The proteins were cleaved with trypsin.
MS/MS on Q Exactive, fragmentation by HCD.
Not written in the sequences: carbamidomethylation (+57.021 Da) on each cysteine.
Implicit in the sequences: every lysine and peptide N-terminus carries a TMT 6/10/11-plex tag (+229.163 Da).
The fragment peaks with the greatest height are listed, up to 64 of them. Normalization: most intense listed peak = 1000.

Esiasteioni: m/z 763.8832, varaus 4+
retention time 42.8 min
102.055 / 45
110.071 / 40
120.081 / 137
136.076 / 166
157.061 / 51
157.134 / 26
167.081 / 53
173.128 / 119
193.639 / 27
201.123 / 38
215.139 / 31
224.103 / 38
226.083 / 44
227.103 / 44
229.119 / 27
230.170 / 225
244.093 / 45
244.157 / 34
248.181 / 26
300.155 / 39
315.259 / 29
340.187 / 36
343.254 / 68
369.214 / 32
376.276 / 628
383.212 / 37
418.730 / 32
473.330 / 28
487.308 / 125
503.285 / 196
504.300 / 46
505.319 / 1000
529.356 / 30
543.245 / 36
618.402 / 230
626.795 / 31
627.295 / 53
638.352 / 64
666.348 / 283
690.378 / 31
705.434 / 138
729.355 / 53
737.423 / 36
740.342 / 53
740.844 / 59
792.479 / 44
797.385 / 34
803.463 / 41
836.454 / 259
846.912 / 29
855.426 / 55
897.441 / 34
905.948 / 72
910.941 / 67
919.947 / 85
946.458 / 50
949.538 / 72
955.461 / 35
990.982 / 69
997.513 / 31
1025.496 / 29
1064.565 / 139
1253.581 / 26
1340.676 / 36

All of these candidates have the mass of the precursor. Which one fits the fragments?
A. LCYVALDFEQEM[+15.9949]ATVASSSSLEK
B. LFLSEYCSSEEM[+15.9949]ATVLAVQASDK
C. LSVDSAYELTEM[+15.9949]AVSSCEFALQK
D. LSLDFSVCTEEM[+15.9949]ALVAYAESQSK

Answer: A
Matched b and y ions per candidate: 11 for A, 2 for B, 3 for C and 2 for D.

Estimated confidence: probable
Identified fragments: 376.276 y1 +K | 505.319 y2 +E | 618.402 y3 +L | 705.434 y4 +S | 343.254 b1 +L | 503.285 b2 +C | 666.348 b3 +Y | 836.454 b5 +VA | 949.538 b6 +L | 1064.565 b7 +D | 1340.676 b9 +FE | 487.308 y2-H2O | 244.157 y2-H2O(2+) | 315.259 a1 | 638.352 a3 | 173.128 internal-TV-CO | 201.123 internal-TV | 229.119 internal-LD | 300.155 internal-ALD | 102.055 immonium E | 120.081 immonium F | 136.076 immonium Y | 230.170 cleaved tag